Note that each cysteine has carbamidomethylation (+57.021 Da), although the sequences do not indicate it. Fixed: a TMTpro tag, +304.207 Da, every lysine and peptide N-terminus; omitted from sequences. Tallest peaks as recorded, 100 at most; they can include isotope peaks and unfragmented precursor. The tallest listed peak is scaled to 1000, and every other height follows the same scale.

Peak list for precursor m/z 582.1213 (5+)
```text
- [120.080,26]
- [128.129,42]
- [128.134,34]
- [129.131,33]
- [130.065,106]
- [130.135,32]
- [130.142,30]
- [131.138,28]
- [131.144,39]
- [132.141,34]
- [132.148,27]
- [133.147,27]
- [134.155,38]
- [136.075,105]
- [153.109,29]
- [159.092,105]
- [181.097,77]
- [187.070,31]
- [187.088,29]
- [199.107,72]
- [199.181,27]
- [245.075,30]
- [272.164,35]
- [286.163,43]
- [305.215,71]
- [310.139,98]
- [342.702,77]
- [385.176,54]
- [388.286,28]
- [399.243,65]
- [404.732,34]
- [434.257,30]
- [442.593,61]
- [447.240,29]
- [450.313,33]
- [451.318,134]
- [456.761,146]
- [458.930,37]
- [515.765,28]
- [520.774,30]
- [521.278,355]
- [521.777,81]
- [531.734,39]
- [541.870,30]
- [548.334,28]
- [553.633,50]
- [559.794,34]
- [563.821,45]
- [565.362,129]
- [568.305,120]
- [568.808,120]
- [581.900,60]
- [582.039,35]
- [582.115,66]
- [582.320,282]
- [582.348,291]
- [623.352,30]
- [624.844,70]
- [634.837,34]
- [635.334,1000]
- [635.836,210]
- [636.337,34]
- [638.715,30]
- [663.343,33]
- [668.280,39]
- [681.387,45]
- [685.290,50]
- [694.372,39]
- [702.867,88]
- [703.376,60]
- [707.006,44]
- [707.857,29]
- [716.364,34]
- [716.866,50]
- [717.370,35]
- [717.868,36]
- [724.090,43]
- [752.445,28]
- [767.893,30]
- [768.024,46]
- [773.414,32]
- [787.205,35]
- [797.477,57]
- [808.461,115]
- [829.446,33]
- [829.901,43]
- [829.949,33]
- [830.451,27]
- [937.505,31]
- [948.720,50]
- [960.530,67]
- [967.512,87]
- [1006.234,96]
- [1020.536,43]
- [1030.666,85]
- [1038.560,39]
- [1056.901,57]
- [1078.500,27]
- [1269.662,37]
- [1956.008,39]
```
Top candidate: EHLIDELDYILLPTEGWNK [high, 99%]
Modified residues: only the fixed ones; Explained intensity: 60%; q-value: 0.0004; Neutral mass: 2905.570 Da; Order taken from the database: L7-D8, G16-W17
Peak identities:
y1 451.318
y2 565.362
y4 808.461
y4++ 404.732
y5 937.505
y6 1038.560
y7++ 568.305
y8++ 624.844
y9++ 681.387
b1 434.257
b2++ 286.163
b3++ 342.702
b4 797.477
b4++ 399.243
b5++ 456.761
b6++ 521.278
b8 1269.662
b8++ 635.334
b9++ 716.866
b10++ 773.414
y2-NH3 548.334
y6-H2O 1020.536
y7-NH3++ 559.794
b9-H2O++ 707.857
internal PT-H2O 181.097
internal EG 187.070
internal PT 199.107
internal DE 245.075
internal PTEGWN 685.290
Y immonium 136.075
W immonium 159.092
intact tag 305.215
reporter 128.129
reporter 128.134
reporter 129.131
reporter 130.135
reporter 130.142
reporter 131.138
reporter 131.144
reporter 132.141
reporter 132.148
reporter 133.147
reporter 134.155
b6++ isotope 521.777
y7++ isotope 568.808
b8++ isotope 635.836
b8++ 2nd isotope 636.337
b9++ isotope 717.370
b9++ 2nd isotope 717.868

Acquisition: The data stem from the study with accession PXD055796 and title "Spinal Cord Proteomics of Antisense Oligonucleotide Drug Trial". The sample was taken from Homo sapiens. Post-mortem spinal cord tissue from C9orf72 ALS patients treated with the antisense oligonucleotide BIIB078, untreated C9orf72 ALS cases and controls was profiled by global proteomics to assess target engagement and proteome changes. Samples were TMT-multiplexed in two batches, each fractionated offline by high-pH reversed-phase chromatography. Proteins were cut into peptides with trypsin. The instrument was Orbitrap Astral, and the fragmentation method was HCD.